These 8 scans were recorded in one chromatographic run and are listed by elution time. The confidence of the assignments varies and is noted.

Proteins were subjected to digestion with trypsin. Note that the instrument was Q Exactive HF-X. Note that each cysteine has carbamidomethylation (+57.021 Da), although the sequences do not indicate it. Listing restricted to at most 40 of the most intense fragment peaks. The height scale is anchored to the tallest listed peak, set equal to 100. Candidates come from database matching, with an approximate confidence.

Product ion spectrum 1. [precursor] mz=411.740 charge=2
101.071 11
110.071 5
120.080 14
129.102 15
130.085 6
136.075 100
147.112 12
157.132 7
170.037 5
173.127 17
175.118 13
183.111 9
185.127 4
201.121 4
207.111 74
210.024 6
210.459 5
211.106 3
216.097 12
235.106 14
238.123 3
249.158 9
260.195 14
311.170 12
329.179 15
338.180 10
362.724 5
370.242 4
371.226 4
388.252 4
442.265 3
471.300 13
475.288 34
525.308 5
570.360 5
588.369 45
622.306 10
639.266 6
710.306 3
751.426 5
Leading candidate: AYISQLK
Probability correct: 95%
Calculated monoisotopic mass: 821.4647 Da
What each peak is: 147.112 [y(1)] | 260.195 [y(2)] | 388.252 [y(3)] | 475.288 [y(4)] | 588.369 [y(5)] | 751.426 [y(6)] | 235.106 [b(2)] | 129.102 [y(1)-H2O] | 130.085 [y(1)-NH3] | 370.242 [y(3)-H2O] | 371.226 [y(3)-NH3] | 570.360 [y(5)-H2O] | 207.111 [a(2)] | 173.127 [int. IS-CO] | 183.111 [int. IS-H2O] | 201.121 [int. IS] | 216.097 [int. SQ] | 311.170 [int. ISQ-H2O] | 329.179 [int. ISQ] | 442.265 [int. ISQL] | 101.071 [immonium Q] | 136.075 [immonium Y]

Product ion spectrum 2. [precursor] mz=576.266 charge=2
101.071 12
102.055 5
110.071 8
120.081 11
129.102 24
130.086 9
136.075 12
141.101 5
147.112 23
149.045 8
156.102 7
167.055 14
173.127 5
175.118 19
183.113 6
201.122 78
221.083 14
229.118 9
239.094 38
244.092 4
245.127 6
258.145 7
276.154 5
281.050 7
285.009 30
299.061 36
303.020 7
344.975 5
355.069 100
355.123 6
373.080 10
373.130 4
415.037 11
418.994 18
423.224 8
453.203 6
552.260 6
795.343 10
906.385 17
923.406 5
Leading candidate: unidentified

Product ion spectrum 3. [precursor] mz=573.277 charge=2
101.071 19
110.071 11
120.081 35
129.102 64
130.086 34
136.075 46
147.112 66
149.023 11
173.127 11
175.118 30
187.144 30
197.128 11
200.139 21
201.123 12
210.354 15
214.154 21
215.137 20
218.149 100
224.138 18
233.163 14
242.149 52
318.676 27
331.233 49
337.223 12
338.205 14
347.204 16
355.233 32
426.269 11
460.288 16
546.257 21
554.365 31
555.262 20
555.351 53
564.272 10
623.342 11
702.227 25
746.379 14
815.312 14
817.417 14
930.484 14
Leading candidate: FCCSFLLAK
Probability correct: 65%
What each peak is: 147.112 [y(1)] | 218.149 [y(2)] | 331.233 [y(3)] | 702.227 [b(5)] | 815.312 [b(6)] | 129.102 [y(1)-H2O] | 130.086 [y(1)-NH3] | 200.139 [y(2)-H2O] | 201.123 [y(2)-NH3] | 564.272 [prec-H2O++] | 120.081 [immonium F]

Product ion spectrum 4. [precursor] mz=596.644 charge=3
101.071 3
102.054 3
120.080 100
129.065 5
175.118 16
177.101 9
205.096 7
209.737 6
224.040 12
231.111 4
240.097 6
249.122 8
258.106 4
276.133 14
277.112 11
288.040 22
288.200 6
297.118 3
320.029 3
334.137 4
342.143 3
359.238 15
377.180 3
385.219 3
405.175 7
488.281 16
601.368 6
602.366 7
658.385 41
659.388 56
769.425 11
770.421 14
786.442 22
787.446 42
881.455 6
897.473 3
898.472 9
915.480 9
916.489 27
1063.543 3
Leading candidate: no confident match

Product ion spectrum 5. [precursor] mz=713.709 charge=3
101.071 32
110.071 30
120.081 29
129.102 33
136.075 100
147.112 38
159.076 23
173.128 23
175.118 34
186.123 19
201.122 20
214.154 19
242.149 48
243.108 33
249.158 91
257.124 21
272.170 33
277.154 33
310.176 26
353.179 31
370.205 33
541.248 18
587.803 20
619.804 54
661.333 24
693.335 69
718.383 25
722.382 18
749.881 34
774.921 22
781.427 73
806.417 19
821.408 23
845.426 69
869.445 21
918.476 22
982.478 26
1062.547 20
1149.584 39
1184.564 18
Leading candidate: SAIQQLLFGAQHPM(+15.99)LQQGR
Probability correct: 90%
Calculated monoisotopic mass: 2138.1055 Da
What each peak is: 175.118 [y(1)] | 845.426 [y(7)] | 982.478 [y(8)] | 619.804 [y(11)++] | 693.335 [y(12)++] | 749.881 [y(13)++] | 806.417 [y(14)++] | 159.076 [b(2)] | 781.427 [y(7)-CH4SO] | 587.803 [y(11)-CH4SO++] | 661.333 [y(12)-CH4SO++] | 257.124 [int. GAQ] | 370.205 [int. IQQ] | 101.071 [immonium Q] | 110.071 [immonium H] | 120.081 [immonium F]

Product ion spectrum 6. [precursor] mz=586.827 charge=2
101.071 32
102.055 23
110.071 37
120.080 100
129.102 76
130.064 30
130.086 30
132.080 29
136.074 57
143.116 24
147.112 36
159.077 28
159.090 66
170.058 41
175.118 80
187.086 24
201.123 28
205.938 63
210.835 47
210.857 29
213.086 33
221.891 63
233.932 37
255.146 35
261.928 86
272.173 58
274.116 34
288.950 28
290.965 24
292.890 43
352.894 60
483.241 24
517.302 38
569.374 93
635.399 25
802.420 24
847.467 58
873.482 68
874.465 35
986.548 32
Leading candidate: WLENILTQR
Probability correct: 70%
What each peak is: 175.118 [y(1)] | 517.302 [y(4)] | 873.482 [y(7)] | 986.548 [y(8)] | 272.173 [a(2)] | 101.071 [immonium Q] | 102.055 [immonium E] | 159.090 [immonium W]

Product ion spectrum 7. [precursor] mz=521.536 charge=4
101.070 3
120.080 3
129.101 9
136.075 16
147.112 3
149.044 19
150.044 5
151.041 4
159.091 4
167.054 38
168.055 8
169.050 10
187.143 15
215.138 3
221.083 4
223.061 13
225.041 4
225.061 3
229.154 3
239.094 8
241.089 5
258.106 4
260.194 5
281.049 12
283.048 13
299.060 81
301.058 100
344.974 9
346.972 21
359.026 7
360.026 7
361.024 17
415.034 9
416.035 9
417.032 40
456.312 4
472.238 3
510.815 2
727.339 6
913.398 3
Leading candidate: TIQEYADEIWHIKPVKL
Probability correct: 90%
Calculated monoisotopic mass: 2082.1150 Da
What each peak is: 260.194 [y(2)] | 456.312 [y(4)] | 510.815 [y(8)++] | 215.138 [b(2)] | 472.238 [b(4)] | 187.143 [a(2)] | 101.070 [immonium Q] | 136.075 [immonium Y] | 159.091 [immonium W]

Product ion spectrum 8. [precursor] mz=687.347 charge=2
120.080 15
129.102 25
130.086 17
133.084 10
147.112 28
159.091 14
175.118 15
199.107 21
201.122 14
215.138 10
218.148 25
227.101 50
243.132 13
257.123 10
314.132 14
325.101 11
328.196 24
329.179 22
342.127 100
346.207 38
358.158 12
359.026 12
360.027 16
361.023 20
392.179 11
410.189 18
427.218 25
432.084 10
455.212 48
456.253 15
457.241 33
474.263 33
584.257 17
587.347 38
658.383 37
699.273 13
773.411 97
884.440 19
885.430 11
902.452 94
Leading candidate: not identified